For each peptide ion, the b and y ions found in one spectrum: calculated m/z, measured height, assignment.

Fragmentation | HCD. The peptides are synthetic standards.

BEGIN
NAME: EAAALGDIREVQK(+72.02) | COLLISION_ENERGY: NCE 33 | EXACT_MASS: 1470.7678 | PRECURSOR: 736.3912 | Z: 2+
201.087 [3] "b2"
272.124 [1] "b3"
343.161 [52] "b4"
456.245 [3] "b5"
628.294 [3] "b7"
731.405 [30] "y5"
741.378 [2] "b8"
844.489 [24] "y6"
959.516 [17] "y7"
1016.537 [100] "y8"
1129.621 [43] "y9"
1271.695 [1] "y11"
END

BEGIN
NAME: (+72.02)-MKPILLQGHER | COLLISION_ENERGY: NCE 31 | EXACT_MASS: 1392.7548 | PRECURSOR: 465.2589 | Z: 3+
175.119 [58] "y1"
204.069 [2] "b1"
221.114 [13] "y3^2+"
249.625 [15] "y4^2+"
271.654 [1] "b4^2+"
304.162 [14] "y2"
313.654 [5] "y5^2+"
328.196 [1] "b5^2+"
332.164 [5] "b2"
370.196 [13] "y6^2+"
384.738 [2] "b6^2+"
426.738 [19] "y7^2+"
429.217 [14] "b3"
441.220 [22] "y3"
448.767 [1] "b7^2+"
477.278 [1] "b8^2+"
483.280 [12] "y8^2+"
498.242 [100] "y4"
531.806 [74] "y9^2+"
542.301 [35] "b4"
595.854 [16] "y10^2+"
626.300 [85] "y5"
655.385 [37] "b5"
739.385 [60] "y6"
768.469 [9] "b6"
852.469 [64] "y7"
965.553 [17] "y8"
1062.605 [4] "y9"
END

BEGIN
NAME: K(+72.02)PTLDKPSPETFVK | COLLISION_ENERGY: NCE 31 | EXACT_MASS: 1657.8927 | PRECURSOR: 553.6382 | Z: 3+
147.113 [100] "y1"
197.128 [13] "y3^2+"
246.181 [20] "y2"
298.176 [42] "b2"
360.700 [9] "y6^2+"
393.250 [7] "y3"
399.224 [14] "b3"
404.216 [6] "y7^2+"
426.745 [6] "b7^2+"
470.261 [26] "b8^2+"
494.297 [23] "y4"
512.308 [3] "b4"
516.790 [23] "y9^2+"
574.303 [14] "y10^2+"
627.335 [34] "b5"
630.845 [16] "y11^2+"
681.369 [17] "y12^2+"
720.393 [38] "y6"
729.896 [34] "y13^2+"
807.425 [35] "y7"
904.477 [72] "y8"
1032.572 [10] "y9"
1147.599 [3] "y10"
1165.610 [2] "b10"
1260.683 [1] "y11"
1266.658 [2] "b11"
END

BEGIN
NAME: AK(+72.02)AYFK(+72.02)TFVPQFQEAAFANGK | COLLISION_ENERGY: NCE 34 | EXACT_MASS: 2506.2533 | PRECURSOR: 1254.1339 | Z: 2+
147.113 [12] "y1"
204.134 [13] "y2"
272.160 [67] "b2"
318.177 [14] "y3"
343.198 [91] "b3"
389.214 [27] "y4"
506.261 [10] "b4"
536.283 [32] "y5"
607.320 [20] "y6"
653.329 [19] "b5"
678.357 [35] "y7"
807.400 [16] "y8"
853.445 [10] "b6"
935.458 [14] "y9"
954.493 [10] "b7"
1082.526 [16] "y10"
1307.638 [100] "y12"
1406.706 [16] "y13"
1654.822 [10] "y15"
END

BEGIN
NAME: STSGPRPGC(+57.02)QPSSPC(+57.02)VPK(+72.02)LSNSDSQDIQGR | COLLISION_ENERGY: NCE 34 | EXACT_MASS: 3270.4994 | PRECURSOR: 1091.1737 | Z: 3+
175.119 [25] "y1"
232.140 [16] "y2"
360.199 [12] "y3"
473.283 [32] "y4"
586.294 [14] "b6"
803.401 [39] "y7"
808.897 [27] "y14^2+"
1005.460 [24] "y9"
1119.503 [25] "y10"
1206.535 [77] "y11"
1319.619 [39] "y12"
1616.787 [100] "y14"
END

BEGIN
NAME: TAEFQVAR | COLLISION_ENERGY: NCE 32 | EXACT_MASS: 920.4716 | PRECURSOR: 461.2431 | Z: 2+
173.092 [64] "b2"
175.119 [100] "y1"
246.156 [15] "y2"
302.135 [11] "b3"
310.679 [5] "y5^2+"
345.224 [13] "y3"
410.719 [1] "y7^2+"
449.203 [1] "b4"
473.283 [18] "y4"
577.262 [1] "b5"
620.352 [47] "y5"
747.367 [1] "b7"
749.394 [57] "y6"
820.431 [17] "y7"
END

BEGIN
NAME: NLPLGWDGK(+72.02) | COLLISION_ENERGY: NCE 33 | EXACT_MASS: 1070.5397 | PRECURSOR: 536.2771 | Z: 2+
228.134 [7] "b2"
325.187 [1] "b3"
374.187 [1] "y6^2+"
422.714 [54] "y7^2+"
479.256 [1] "y8^2+"
747.367 [53] "y6"
796.399 [1] "b7"
844.420 [100] "y7"
957.504 [2] "y8"
END

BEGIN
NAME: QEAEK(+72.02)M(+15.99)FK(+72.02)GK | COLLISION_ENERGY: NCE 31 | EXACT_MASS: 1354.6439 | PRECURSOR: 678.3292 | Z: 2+
147.113 [39] "y1"
204.134 [86] "y2"
258.108 [100] "b2"
329.146 [15] "b3"
404.250 [29] "y3"
449.739 [32] "y6^2+"
458.188 [18] "b4"
549.779 [5] "y8^2+"
551.319 [26] "y4"
658.304 [2] "b5"
698.354 [44] "y5"
898.470 [30] "y6"
1027.513 [11] "y7"
1098.550 [39] "y8"
1209.546 [5] "b9"
1227.593 [2] "y9"
END

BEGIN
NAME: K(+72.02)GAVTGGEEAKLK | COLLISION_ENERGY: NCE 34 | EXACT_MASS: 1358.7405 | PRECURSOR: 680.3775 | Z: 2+
147.113 [100] "y1"
258.145 [22] "b2"
329.182 [46] "b3"
428.250 [29] "b4"
529.298 [38] "b5"
586.320 [54] "b6"
643.341 [20] "b7"
772.384 [31] "b8"
1102.610 [22] "y11"
END